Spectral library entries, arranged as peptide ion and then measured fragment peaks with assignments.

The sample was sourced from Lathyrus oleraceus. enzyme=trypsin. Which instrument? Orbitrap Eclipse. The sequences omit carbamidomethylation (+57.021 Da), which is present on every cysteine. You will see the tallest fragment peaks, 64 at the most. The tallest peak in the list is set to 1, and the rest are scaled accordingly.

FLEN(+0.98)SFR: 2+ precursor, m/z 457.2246
84.044 0.03 [immonium E-H2O]
84.081 0.03
86.096 0.22 [immonium L/I]
102.055 0.01 [immonium E]
120.081 1.00 [immonium F]
129.102 0.04
130.086 0.01
136.076 0.04
143.118 0.02
147.113 0.02
158.092 0.02 [y1-NH3]
159.113 0.02
166.053 0.01
175.119 0.11 [y1]
185.165 0.01
202.082 0.02
207.113 0.02 [int. SF-CO]
215.139 0.03 [int. LE-CO]
226.119 0.03
233.165 0.61 [a2]
235.107 0.01 [int. SF]
243.134 0.02 [int. LE]
244.166 0.02
261.160 0.08 [b2]
262.153 0.01
273.120 0.01
283.144 0.01
295.137 0.03
305.161 0.04 [y2-NH3]
322.187 0.03 [y2]
387.272 0.02
392.193 0.02 [y3-NH3]
409.219 0.43 [y3]
415.162 0.01
417.180 0.01
478.242 0.02
488.217 0.01
489.209 0.01
506.236 0.02 [y4-H2O]
507.221 0.04 [y4-NH3]
524.247 0.31 [y4]
538.309 0.03
539.312 0.04
589.265 0.01
603.344 0.01
634.384 0.02
635.279 0.10 [y5-H2O]
636.263 0.03 [y5-NH3]
652.298 0.01
652.398 0.02
653.288 0.71 [y5]
751.463 0.01
766.373 0.16 [y6]
Probability correct: 99%

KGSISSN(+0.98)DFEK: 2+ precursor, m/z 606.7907
101.107 0.04 [a1]
102.055 0.08 [immonium E]
120.081 0.23 [immonium F]
129.102 1.00 [y1-H2O]
130.086 0.36 [y1-NH3]
147.113 0.58 [y1]
168.113 0.04 [b2-H2O]
169.097 0.08 [b2-NH3]
171.113 0.04
173.128 0.06
186.124 0.18 [b2]
235.108 0.03
240.134 0.15
249.123 0.05 [int. FE-CO]
255.145 0.04 [b3-H2O]
256.129 0.08 [b3-NH3]
258.145 0.27 [y2-H2O]
273.156 0.10 [b3]
276.156 0.25 [y2]
277.119 0.09 [int. FE]
318.094 0.03 [int. SN(+0.98)D]
340.235 0.05
341.219 0.07
358.246 0.21 [a4]
368.230 0.07 [b4-H2O]
386.240 0.20 [b4]
405.127 0.05 [int. SSN(+0.98)D]
423.224 0.70 [y3]
445.277 0.04 [a5]
455.262 0.05 [b5-H2O]
473.273 0.07 [b5]
507.172 0.04 [int. N(+0.98)DFE]
538.252 0.64 [y4]
542.294 0.03 [b6-H2O]
552.194 0.04
560.304 0.08 [b6]
578.315 0.08
588.783 0.06
589.273 0.09
594.205 0.04
597.787 0.52 [precursor-H2O²⁺]
598.279 0.53 [precursor-NH3²⁺]
635.263 0.04 [y5-H2O]
653.279 0.35 [y5]
657.322 0.08 [b7-H2O]
675.332 0.31 [b7]
681.237 0.06
722.301 0.04 [y6-H2O]
740.311 0.34 [y6]
772.348 0.11 [b8-H2O]
773.329 0.06 [b8-NH3]
790.358 0.75 [b8]
809.333 0.09 [y7-H2O]
827.343 0.93 [y7]
909.431 0.10 [a9]
919.415 0.07 [b9-H2O]
937.427 0.36 [b9]
940.426 0.26 [y8]
1009.447 0.06 [y9-H2O]
1027.459 0.33 [y9]
1038.475 0.07 [a10]
1048.458 0.10 [b10-H2O]
1066.469 0.45 [b10]
1084.480 0.87 [y10]
Probability correct: 99%